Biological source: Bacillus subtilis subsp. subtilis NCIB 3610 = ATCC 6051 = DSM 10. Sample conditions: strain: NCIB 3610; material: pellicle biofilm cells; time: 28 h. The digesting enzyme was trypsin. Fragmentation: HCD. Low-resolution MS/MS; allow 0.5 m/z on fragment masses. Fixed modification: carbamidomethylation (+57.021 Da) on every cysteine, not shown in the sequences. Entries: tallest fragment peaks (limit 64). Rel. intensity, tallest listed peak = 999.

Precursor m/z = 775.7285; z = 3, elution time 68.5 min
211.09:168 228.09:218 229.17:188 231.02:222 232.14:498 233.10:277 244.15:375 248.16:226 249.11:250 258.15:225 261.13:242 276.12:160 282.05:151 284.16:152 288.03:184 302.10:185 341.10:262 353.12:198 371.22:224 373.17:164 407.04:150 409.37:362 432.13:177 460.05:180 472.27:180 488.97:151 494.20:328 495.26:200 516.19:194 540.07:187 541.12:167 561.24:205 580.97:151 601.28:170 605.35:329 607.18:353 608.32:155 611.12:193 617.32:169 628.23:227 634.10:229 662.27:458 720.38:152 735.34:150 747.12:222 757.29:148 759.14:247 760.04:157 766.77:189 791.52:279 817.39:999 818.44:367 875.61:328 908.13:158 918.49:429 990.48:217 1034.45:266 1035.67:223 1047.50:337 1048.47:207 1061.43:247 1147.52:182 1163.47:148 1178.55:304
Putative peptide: QFPLAAYQDLMETPLIFDGR
Assignment confidence: high, 99%
Modifications: none
Monoisotopic mass: 2324.1511 Da
Precursor error: +5.4 ppm
Intensity explained: 40%
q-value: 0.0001
Protein: UDP-glucose 6-dehydrogenase YwqF (ywqF, P96718)
Taxon: Bacillus subtilis
Measured neutral mass: 2324.164 Da
Order not fixed by the main ion series: Q1-F2, L4-A6, Q8-D9, G19-R20
Interpreted peaks:
  232.14 y2+
  494.20 y4+
  607.18 y5+
  720.38 y6+
  817.39 y7+
  409.37 y7++
  918.49 y8+
  1047.50 y9+
  1178.55 y10+
  276.12 b2+
  373.17 b3+
  628.23 b6+
  791.52 b7+
  1034.45 b9+
  1147.52 b10+
  990.48 b17++
  258.15 b2-H2O+
  608.32 y5+ 13C
  818.44 y7+ 13C
  1048.47 y9+ 13C